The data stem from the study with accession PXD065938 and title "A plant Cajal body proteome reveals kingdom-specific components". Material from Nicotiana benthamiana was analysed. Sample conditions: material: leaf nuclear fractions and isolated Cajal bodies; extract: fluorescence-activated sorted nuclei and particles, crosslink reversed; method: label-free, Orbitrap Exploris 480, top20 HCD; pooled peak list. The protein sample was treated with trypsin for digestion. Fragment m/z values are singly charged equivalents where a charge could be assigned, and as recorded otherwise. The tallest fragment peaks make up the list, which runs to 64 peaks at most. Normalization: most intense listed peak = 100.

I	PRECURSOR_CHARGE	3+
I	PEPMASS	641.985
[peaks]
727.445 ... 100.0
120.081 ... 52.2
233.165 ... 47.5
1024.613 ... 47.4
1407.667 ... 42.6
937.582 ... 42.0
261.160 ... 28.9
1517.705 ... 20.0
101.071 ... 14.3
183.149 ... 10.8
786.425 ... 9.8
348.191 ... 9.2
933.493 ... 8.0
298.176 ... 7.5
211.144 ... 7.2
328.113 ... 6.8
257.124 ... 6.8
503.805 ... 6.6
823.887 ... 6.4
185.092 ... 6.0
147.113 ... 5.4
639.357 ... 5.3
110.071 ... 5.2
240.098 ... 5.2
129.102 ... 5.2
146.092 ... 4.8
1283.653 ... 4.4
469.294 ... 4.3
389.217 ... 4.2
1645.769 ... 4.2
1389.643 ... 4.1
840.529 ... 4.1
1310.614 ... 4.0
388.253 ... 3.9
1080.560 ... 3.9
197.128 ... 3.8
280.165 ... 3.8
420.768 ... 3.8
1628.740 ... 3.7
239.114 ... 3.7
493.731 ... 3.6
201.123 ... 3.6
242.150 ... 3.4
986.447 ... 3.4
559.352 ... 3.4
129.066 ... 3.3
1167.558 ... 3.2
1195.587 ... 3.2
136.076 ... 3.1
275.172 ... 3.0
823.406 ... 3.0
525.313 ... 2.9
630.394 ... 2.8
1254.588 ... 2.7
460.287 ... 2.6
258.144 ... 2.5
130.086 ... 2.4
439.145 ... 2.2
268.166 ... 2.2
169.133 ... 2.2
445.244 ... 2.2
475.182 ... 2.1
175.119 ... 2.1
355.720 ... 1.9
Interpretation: FLQQPDDFFFNHLQK, near certain, 99%
PTMs: none
Formula: C92H126N22O24
Calculated monoisotopic mass: 1922.9315 Da
Observed mass: 1922.933 Da
Order taken from the database: F1-L2
Interpreted peaks:
y1	147.113
y2	275.172
y3	388.253
y4	525.313
y5	639.357
y6	786.425
y7	933.493
y8	1080.560
y9	1195.587
y10	1310.614
y11	1407.667
b2	261.160
b3	389.217
y1-H2O	129.102
y1-NH3	130.086
y2-NH3	258.144
y12-H2O	1517.705
y13-H2O	1645.769
y13-NH3++	823.887
a2	233.165
internal LQ	242.150
internal QQ	257.124
internal PDD	328.113
internal PDDF	475.182
imm. Q	101.071
imm. H	110.071
imm. F	120.081